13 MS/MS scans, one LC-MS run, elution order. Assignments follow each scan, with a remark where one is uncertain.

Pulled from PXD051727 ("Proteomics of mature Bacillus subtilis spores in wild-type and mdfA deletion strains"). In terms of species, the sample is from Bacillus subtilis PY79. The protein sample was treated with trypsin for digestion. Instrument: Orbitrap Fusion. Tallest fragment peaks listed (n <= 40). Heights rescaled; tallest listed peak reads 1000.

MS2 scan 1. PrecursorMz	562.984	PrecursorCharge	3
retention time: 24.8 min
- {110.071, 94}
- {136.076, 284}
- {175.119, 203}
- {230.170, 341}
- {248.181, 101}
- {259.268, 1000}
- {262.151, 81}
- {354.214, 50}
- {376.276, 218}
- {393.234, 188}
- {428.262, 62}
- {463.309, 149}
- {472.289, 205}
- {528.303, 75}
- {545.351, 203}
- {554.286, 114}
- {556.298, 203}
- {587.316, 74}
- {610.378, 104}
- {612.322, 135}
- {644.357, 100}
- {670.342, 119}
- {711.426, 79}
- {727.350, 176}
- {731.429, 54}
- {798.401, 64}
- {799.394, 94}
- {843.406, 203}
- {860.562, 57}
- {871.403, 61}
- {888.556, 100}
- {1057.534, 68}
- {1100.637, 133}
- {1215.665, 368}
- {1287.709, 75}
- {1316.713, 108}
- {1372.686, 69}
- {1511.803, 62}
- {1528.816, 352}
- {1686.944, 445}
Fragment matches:
mz,ion
175.119,y1
472.289,y4
587.316,y5
799.394,y7
888.556,b4
1100.637,b6
1215.665,b7
1316.713,b8
354.214,y3-NH3
860.562,a4
1686.944,prec
230.170,tag ion
First choice: [TMT6plex]-ATK[TMT6plex]EPDDTPVR
Chance of being right: 99%
Other contenders: none close

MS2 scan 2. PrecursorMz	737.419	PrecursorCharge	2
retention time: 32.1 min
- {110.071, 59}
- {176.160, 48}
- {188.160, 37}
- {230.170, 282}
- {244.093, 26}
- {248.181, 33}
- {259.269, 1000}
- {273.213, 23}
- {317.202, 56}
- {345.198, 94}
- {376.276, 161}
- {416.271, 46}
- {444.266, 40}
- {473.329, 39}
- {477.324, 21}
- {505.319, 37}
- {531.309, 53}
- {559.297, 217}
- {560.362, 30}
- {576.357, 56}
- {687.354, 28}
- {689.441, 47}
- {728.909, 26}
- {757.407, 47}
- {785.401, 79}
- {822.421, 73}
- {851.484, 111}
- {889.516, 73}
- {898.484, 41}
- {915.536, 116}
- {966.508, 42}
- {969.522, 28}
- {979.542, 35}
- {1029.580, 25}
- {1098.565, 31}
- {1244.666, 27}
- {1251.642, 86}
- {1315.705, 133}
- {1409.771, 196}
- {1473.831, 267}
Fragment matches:
mz,ion
376.276,y1
505.319,y2
576.357,y3
689.441,y4
915.536,y6
1029.580,y7
317.202,b1
785.401,b5
898.484,b6
969.522,b7
1098.565,b8
531.309,a3
757.407,a5
728.909,prec-NH3²⁺
1473.831,prec
230.170,tag ion
First choice: [TMT6plex]-SQNPELAEK[TMT6plex]
Chance of being right: 99%
Other contenders: none close

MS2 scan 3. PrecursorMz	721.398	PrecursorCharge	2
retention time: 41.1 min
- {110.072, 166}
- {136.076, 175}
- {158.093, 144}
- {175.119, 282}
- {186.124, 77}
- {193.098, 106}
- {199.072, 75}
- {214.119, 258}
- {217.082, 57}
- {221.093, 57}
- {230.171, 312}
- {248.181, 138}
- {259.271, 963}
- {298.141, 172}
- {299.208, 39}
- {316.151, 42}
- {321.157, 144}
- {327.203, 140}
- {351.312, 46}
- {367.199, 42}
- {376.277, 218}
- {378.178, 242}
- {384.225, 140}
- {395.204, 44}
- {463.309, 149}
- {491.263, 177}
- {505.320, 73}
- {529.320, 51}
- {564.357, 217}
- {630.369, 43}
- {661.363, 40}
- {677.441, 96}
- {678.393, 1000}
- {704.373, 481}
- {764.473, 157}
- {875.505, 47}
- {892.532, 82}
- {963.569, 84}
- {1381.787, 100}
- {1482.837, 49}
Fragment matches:
mz,ion
376.277,y1
463.309,y2
564.357,y3
677.441,y4
764.473,y5
892.532,y6
963.569,y7
217.082,b2
316.151,b3
875.505,y6-NH3
199.072,b2-H2O
298.141,b3-H2O
136.076,immonium Y
230.171,tag ion
First choice: DTVYAQSLTSK[TMT6plex]
Chance of being right: 90%
Other contenders: none close

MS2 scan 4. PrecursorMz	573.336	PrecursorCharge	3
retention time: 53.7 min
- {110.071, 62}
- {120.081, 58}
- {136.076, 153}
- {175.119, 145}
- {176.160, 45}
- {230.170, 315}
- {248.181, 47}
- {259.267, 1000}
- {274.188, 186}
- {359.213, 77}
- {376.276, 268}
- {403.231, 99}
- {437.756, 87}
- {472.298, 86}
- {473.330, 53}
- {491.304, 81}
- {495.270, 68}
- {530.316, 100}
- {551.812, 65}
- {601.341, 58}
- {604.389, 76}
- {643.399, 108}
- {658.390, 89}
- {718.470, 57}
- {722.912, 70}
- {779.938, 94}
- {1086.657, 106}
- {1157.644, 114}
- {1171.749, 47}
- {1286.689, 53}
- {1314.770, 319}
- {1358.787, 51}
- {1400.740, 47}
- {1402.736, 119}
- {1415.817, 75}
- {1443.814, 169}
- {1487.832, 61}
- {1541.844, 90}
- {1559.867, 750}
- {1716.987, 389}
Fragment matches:
mz,ion
175.119,y1
274.188,y2
403.231,y3
1358.787,y9
359.213,b1
472.298,b2
601.341,b3
1086.657,b5
1314.770,b7
1443.814,b8
1415.817,a8
1716.987,prec
230.170,tag ion
First choice: [TMT6plex]-ELEQK[TMT6plex]LDEVR via the M+1 peak
Chance of being right: 99%
Other contenders: none close

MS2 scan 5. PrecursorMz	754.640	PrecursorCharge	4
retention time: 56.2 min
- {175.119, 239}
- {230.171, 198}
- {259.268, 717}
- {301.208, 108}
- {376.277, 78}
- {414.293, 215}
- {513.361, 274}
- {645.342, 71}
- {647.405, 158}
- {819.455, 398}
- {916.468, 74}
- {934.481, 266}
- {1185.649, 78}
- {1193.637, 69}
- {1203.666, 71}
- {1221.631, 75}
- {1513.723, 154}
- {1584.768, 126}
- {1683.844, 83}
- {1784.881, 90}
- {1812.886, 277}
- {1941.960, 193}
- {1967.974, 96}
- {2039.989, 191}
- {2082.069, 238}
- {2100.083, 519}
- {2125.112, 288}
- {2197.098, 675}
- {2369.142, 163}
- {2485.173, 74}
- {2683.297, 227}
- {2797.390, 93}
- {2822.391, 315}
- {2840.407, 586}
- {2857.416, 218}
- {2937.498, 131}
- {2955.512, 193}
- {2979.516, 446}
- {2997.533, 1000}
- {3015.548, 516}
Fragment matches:
mz,ion
175.119,y1
647.405,y3
819.455,y5
934.481,y6
1203.666,y8
301.208,b1
414.293,b2
513.361,b3
1221.631,b11
1584.768,b14
1683.844,b15
1812.886,b16
2082.069,b18
2197.098,b19
2369.142,b21
916.468,y6-H2O
1185.649,y8-H2O
2485.173,y21-H2O
1193.637,a11
1784.881,a16
3015.548,prec
645.342,internal DGDK[TMT6plex]
230.171,tag ion
First choice: [TMT6plex]-ALVPSGASTGEYEAVELRDGDK[TMT6plex]DR with a sodium ion in place of a proton (+21.982 Da); the site is not settled
Chance of being right: 90%
Other contenders: none close

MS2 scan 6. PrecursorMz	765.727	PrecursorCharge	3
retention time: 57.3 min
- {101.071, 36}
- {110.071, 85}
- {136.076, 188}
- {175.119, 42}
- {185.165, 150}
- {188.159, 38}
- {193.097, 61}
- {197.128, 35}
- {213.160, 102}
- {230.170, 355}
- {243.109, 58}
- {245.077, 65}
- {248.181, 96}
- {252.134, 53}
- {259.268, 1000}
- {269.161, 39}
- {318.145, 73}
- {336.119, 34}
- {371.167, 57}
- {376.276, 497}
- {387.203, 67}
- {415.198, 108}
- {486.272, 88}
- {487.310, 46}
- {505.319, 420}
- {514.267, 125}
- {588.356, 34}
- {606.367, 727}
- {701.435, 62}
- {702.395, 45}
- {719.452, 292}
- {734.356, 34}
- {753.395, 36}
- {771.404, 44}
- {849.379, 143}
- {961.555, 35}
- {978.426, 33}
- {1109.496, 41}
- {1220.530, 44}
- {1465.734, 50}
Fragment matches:
mz,ion
376.276,y1
505.319,y2
606.367,y3
719.452,y4
961.555,y7
213.160,b2
771.404,b8
487.310,y2-H2O
588.356,y3-H2O
701.435,y4-H2O
753.395,b8-H2O
185.165,a2
243.109,internal GGQ
245.077,internal DE
252.134,internal PPG
318.145,internal PGY
336.119,internal GYD
415.198,internal PPGY
514.267,internal PPGYV
101.071,immonium Q
136.076,immonium Y
230.170,tag ion
First choice: LVGSPPGYVGYDEGGQLTEK[TMT6plex]
Chance of being right: 90%
Other contenders: none close

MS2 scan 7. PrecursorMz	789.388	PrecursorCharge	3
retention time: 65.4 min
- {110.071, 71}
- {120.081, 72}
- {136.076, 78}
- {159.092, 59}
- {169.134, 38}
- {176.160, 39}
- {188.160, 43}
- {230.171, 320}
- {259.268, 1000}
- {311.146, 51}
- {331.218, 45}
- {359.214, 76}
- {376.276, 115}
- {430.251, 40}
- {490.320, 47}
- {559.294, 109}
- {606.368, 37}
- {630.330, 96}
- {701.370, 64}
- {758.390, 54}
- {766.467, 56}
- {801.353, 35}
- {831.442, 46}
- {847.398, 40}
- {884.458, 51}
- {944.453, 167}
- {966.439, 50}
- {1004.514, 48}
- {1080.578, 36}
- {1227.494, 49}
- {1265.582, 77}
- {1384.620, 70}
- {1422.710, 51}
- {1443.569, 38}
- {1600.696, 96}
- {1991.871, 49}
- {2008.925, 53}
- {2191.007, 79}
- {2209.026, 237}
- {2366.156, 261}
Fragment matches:
mz,ion
376.276,y1
490.320,y2
766.467,y4
1422.710,y10
359.214,b1
430.251,b2
559.294,b3
630.330,b4
701.370,b5
758.390,b6
944.453,b8
1384.620,b12
1600.696,b14
331.218,a1
2366.156,prec
120.081,immonium F
136.076,immonium Y
230.171,tag ion
First choice: [TMT6plex]-EAEAAGADFVGDTDYINK[TMT6plex] with a sodium ion in place of a proton (+21.982 Da) (unlocalised)
Chance of being right: 90%
Other contenders: none close

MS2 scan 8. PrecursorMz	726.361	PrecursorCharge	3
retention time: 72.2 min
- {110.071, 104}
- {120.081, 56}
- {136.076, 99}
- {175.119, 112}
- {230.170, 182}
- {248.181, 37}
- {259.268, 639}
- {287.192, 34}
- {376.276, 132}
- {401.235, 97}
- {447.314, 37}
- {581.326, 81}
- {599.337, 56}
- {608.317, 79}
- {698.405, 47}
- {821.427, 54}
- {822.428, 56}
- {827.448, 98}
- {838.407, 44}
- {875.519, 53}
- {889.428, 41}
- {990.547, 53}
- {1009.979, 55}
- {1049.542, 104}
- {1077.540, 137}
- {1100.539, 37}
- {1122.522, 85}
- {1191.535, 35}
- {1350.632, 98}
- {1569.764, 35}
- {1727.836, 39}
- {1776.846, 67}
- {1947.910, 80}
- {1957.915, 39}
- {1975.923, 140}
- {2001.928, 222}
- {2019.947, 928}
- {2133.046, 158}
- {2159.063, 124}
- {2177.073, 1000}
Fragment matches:
mz,ion
175.119,y1
608.317,y6
838.407,y8
1100.539,y10
1350.632,y12
1776.846,y16
287.192,b1
401.235,b2
599.337,b4
698.405,b5
827.448,b6
1077.540,b8
1569.764,b12
1727.836,b14
581.326,b4-H2O
1049.542,a8
2177.073,prec
120.081,immonium F
136.076,immonium Y
230.170,tag ion
First choice: [TMT6plex]-GNPTVEVEVYTETGAFGR plus a sodium ion in place of a proton (+21.982 Da), site not determined
Chance of being right: 90%
Other contenders: none close

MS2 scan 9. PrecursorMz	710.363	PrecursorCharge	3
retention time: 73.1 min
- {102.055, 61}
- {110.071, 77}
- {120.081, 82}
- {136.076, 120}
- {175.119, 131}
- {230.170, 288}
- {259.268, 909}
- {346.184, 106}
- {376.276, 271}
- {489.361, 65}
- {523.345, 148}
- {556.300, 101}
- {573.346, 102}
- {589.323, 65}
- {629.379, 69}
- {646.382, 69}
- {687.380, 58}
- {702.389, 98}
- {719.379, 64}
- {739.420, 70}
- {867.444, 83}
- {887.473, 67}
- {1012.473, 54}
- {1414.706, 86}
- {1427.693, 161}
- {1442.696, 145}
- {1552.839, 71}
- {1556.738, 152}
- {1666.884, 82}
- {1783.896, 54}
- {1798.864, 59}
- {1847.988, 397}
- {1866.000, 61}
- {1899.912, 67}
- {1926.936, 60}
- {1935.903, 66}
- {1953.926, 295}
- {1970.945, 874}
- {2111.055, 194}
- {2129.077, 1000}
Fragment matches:
mz,ion
175.119,y1
346.184,y3
687.380,y6
1427.693,y13
1556.738,y14
1798.864,y16
573.346,b3
702.389,b4
887.473,b6
1442.696,b11
1783.896,b14
1414.706,a11
2129.077,prec
102.055,immonium E
120.081,immonium F
230.170,tag ion
First choice: [TMT6plex]-TLEEGQAVSFEIVEGNR and a sodium ion in place of a proton (+21.982 Da), position not fixed by the fragments
Chance of being right: 40%
Other contenders: none close

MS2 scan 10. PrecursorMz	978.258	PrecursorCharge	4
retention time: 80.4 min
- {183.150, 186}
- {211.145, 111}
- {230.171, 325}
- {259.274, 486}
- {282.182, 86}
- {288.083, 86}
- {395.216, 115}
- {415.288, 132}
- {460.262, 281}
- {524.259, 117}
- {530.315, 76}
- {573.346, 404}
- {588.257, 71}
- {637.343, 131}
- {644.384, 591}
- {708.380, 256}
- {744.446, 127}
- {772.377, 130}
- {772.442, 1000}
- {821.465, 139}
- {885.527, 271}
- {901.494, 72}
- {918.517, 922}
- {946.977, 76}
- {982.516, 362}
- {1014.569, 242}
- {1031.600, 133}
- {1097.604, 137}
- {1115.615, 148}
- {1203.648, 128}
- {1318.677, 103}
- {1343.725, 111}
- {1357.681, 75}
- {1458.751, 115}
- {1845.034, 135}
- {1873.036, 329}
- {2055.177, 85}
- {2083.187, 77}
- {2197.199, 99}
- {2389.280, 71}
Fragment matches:
mz,ion
588.257,y4
772.377,y6
982.516,y8
460.262,b2
573.346,b3
644.384,b4
772.442,b5
885.527,b6
1014.569,b7
1115.615,b8
1343.725,b10
1458.751,b11
1873.036,b13
2083.187,b15
2197.199,b16
395.216,y3-CH4SO
524.259,y4-CH4SO
637.343,y5-CH4SO
708.380,y6-CH4SO
821.465,y7-CH4SO
918.517,y8-CH4SO
1031.600,y9-CH4SO
1203.648,y11-CH4SO
1318.677,y12-CH4SO
1097.604,b8-H2O
744.446,a5
1845.034,a13
2055.177,a15
183.150,internal PI-CO
211.145,internal PI
282.182,internal PLA
288.083,internal DN[Deamidated]G
415.288,internal GK[TMT6plex]
530.315,internal N[Deamidated]GK[TMT6plex]
230.171,tag ion
First choice: [TMT6plex]-TELAQLETLDN[Deamidated]GK[TMT6plex]PINETTN[Deamidated]GDIPLAIEHM[Oxidation]R
Chance of being right: 65%
Other contenders: [TMT6plex]-TELAQLETLDN[Deamidated]GK[TMT6plex]PIN[Deamidated]ETTNGDIPLAIEHM[Oxidation]R (confidence 25%); [TMT6plex]-TELAQLETLDN[Deamidated]GK[TMT6plex]PINETTNGDIPLAIEHM[Oxidation]R via the M+1 peak (confidence 5%)

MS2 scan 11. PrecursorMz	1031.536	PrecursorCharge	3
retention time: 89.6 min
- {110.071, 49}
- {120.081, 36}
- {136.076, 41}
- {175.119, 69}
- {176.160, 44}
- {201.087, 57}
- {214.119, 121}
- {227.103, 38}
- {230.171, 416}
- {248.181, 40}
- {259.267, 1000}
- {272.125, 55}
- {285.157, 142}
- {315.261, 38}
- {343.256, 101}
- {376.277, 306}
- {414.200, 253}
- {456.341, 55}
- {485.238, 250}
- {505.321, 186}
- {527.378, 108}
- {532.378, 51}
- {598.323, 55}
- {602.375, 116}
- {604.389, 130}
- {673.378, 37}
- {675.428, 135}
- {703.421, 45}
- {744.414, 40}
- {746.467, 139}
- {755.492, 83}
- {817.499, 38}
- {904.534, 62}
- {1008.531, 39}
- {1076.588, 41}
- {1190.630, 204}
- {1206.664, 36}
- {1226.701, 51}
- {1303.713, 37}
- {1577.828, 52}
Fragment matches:
mz,ion
376.277,y1
532.378,y2
343.256,b1
456.341,b2
527.378,b3
755.492,b5
315.261,a1
230.171,tag ion
First choice: [TMT6plex]-LIAIDM[Oxidation]DGTLLN[Deamidated]DEQLISDEN[Deamidated]RK[TMT6plex]
Chance of being right: 40%
Other contenders: [TMT6plex]-LIAIDM[Oxidation]DGTLLNDEQ[Deamidated]LISDEN[Deamidated]RK[TMT6plex] (confidence 10%); [TMT6plex]-LIAIDM[Oxidation]DGTLLNDEQLISDEN[Deamidated]RK[TMT6plex] via the M+1 peak (confidence 10%); [TMT6plex]-LIAIDM[Oxidation]DGTLLN[Deamidated]DEQ[Deamidated]LISDENRK[TMT6plex] (confidence 5%)

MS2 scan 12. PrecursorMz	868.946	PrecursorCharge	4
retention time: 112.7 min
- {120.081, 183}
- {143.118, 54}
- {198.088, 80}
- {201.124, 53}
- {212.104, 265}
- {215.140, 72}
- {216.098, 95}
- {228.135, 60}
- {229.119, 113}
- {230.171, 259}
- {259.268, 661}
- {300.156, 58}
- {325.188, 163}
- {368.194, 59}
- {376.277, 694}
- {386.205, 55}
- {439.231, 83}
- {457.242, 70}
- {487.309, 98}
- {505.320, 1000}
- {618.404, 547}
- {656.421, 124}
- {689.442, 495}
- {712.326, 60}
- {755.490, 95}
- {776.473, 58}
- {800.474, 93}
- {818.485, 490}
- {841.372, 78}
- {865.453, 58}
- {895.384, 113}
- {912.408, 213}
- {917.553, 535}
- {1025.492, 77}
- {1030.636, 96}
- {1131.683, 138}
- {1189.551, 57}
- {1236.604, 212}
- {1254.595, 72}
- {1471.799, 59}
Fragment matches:
mz,ion
376.277,y1
505.320,y2
618.404,y3
689.442,y4
818.485,y5
917.553,y6
1030.636,y7
1131.683,y8
386.205,b4
457.242,b5
1189.551,b13
487.309,y2-H2O
800.474,y5-H2O
368.194,b4-H2O
439.231,b5-H2O
143.118,a2
198.088,internal NT-H2O
201.124,internal VE-CO
212.104,internal PN
215.140,internal TI
216.098,internal NT
228.135,internal LN
229.119,internal VE
300.156,internal VEA
325.188,internal PNL
120.081,immonium F
230.171,tag ion
First choice: GLNTAVGDEGGFAPNLGSNEEALQTIVEAIEK[TMT6plex]
Chance of being right: 90%
Other contenders: none close

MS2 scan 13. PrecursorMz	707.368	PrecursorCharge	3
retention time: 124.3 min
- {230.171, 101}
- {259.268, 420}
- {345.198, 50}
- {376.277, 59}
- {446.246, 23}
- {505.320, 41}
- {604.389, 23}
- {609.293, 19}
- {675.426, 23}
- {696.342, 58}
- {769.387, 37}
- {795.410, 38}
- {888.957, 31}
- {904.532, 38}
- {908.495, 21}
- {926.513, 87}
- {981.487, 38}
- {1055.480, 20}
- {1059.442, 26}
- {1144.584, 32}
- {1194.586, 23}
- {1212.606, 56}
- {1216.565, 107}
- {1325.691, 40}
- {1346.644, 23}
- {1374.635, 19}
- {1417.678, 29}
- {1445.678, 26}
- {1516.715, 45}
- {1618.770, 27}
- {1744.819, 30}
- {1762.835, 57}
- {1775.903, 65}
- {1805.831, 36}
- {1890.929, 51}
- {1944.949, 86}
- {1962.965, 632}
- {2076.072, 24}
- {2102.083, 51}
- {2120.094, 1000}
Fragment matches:
mz,ion
376.277,y1
505.320,y2
604.389,y3
675.426,y4
904.532,y7
1212.606,y11
1325.691,y12
1775.903,y16
345.198,b1
446.246,b2
696.342,b4
795.410,b5
908.495,b6
1216.565,b10
1374.635,b12
1445.678,b13
1516.715,b14
1744.819,b16
1194.586,y11-H2O
1346.644,a12
1417.678,a13
2120.094,prec
230.171,tag ion
First choice: [TMT6plex]-DTYSVIGGGDSAAAVEK[TMT6plex] + a sodium ion in place of a proton (+21.982 Da) (site open)
Chance of being right: 90%
Other contenders: none close